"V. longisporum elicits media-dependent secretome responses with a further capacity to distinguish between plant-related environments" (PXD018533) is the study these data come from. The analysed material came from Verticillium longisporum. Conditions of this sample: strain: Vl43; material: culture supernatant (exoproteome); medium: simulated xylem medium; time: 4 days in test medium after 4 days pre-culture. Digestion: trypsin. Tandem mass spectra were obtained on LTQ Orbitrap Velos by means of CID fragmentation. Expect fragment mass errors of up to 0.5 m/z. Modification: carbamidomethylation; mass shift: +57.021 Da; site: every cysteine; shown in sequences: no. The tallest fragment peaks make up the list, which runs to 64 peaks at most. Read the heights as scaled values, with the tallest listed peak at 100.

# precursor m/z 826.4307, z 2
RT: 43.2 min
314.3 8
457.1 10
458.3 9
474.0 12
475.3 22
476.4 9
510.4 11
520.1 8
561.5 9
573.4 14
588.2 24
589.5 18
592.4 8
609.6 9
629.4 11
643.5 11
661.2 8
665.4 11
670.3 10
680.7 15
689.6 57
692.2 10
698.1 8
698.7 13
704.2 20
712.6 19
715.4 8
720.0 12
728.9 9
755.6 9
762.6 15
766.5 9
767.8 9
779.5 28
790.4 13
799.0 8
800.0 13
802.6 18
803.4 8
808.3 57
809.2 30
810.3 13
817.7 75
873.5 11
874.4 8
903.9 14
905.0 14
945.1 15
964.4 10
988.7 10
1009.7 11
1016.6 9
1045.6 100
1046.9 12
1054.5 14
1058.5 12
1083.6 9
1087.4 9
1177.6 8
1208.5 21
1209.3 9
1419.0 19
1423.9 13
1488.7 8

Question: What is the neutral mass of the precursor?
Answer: It comes to 1650.847 Da, via (m/z − 1.00728) × 2.

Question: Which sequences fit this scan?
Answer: VENTYGDAITIQLSK (high, 99%)

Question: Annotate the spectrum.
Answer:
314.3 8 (?)
457.1 10 (?)
458.3 9 (?)
474.0 12 (?)
475.3 22 (y_4)
476.4 9 (y_4 isotope)
510.4 11 (?)
520.1 8 (?)
561.5 9 (?)
573.4 14 (?)
588.2 24 (?)
589.5 18 (?)
592.4 8 (?)
609.6 9 (?)
629.4 11 (?)
643.5 11 (?)
661.2 8 (?)
665.4 11 (?)
670.3 10 (?)
680.7 15 (?)
689.6 57 (y_6)
692.2 10 (?)
698.1 8 (?)
698.7 13 (?)
704.2 20 (?)
712.6 19 (y_13²⁺)
715.4 8 (?)
720.0 12 (?)
728.9 9 (?)
755.6 9 (?)
762.6 15 (?)
766.5 9 (?)
767.8 9 (?)
779.5 28 (b_7)
790.4 13 (?)
799.0 8 (?)
800.0 13 (?)
802.6 18 (y_7)
803.4 8 (?)
808.3 57 (?)
809.2 30 (?)
810.3 13 (?)
817.7 75 (precursor-H2O²⁺)
873.5 11 (y_8)
874.4 8 (?)
903.9 14 (?)
905.0 14 (?)
945.1 15 (?)
964.4 10 (?)
988.7 10 (y_9)
1009.7 11 (?)
1016.6 9 (?)
1045.6 100 (y_10)
1046.9 12 (?)
1054.5 14 (?)
1058.5 12 (?)
1083.6 9 (?)
1087.4 9 (?)
1177.6 8 (b_11)
1208.5 21 (y_11)
1209.3 9 (y_11 isotope)
1419.0 19 (?)
1423.9 13 (y_13)
1488.7 8 (?)